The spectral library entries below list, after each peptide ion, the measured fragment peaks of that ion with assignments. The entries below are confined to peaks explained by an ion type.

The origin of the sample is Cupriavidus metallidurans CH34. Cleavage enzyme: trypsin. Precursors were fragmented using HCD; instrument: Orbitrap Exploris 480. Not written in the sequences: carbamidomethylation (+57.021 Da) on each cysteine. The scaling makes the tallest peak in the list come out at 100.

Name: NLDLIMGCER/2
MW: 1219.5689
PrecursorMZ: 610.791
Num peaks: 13
133.043 10 imm(C(cam))
175.119 27 y1
200.139 100 a2
211.107 15 b2-NH3
228.134 81 b2
343.161 47 b3
456.245 12 b4
521.213 37 y4
635.229 9 y5-NH3
652.252 81 y5
765.336 65 y6
878.421 49 y7
993.447 88 y8
Probability correct: 0.99

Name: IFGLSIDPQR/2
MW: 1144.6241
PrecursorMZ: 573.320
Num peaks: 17
120.081 93 imm(F)
143.117 21 int GL-CO
171.113 17 int GL
175.119 26 y1
201.123 8 int LS
205.097 7 int FG
233.165 55 a2
261.159 20 b2
318.182 28 b3
383.201 12 y3-NH3
400.230 100 y3
515.257 8 y4
628.344 12 y5
715.372 39 y6
828.457 8 y7
885.477 66 y8
1032.549 19 y9
Probability correct: 0.99

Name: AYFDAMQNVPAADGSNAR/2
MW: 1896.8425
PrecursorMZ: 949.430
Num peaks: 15
175.120 12 y1
207.112 13 a2
235.108 11 b2
258.107 6 int AAD
334.137 7 int FDA
504.252 41 y5
568.236 9 b5
619.282 6 y6
841.380 9 y9-NH3
858.407 100 y9
957.465 11 y10
1054.494 6 y11-NH3
1071.510 18 y11
1199.582 15 y12
1330.632 15 y13
Probability correct: 0.99